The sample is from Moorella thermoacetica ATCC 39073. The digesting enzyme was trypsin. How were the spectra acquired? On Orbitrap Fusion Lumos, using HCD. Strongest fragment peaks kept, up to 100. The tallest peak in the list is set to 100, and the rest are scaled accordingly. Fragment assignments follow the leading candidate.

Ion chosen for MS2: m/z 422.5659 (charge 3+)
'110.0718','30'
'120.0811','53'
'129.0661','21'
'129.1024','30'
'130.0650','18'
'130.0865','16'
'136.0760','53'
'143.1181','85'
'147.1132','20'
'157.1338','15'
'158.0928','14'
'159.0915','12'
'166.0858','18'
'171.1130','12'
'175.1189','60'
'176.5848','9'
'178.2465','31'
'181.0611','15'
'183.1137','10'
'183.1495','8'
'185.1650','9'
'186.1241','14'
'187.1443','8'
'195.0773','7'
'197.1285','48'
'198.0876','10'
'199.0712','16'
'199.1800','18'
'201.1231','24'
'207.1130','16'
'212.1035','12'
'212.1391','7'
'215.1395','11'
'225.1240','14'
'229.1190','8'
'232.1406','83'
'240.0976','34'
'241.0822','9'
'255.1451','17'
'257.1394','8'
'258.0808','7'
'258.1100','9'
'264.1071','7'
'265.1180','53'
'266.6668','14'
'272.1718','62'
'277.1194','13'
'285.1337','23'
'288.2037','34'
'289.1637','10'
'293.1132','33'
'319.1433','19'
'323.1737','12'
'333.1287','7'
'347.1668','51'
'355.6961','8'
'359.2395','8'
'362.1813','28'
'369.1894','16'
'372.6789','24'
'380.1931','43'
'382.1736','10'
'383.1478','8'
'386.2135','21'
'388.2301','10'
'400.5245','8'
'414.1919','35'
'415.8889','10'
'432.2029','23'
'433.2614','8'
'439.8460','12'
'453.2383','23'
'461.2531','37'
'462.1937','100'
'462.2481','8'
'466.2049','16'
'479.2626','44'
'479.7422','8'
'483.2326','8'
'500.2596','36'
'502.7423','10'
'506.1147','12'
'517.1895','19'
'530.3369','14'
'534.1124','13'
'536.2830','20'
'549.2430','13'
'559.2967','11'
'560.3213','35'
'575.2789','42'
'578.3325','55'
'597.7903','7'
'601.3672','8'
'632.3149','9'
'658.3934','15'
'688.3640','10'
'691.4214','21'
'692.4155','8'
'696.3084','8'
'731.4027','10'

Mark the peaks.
{"y1 +R": 175.1189, "y2 +G": 232.1406, "y3 +N[+0.9840]": 347.1668, "y4 +D": 462.1937, "y5 +L": 575.2789, "y6 +L": 688.3640, "b3 +ELH": 380.1931, "b4 +V": 479.2626, "b5 +V": 578.3325, "b6 +L": 691.4214, "y1-NH3": 158.0928, "b2-H2O": 225.1240, "b3-H2O": 362.1813, "b4-H2O": 461.2531, "b5-H2O": 560.3213, "a2": 215.1395, "imm(H)": 110.0718}

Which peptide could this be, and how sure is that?
ELHVVLLDN[+0.9840]GR, confident, 99%

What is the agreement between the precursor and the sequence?
Computed m/z 422.5665, giving -1.3 ppm error.

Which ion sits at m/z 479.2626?
For m/z 479.2626, the assignment is b4: the first 4 residues (ELHV), charge 1+.

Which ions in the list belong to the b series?
b3, b4, b5 and b6.

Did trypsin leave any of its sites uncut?
Count: 0.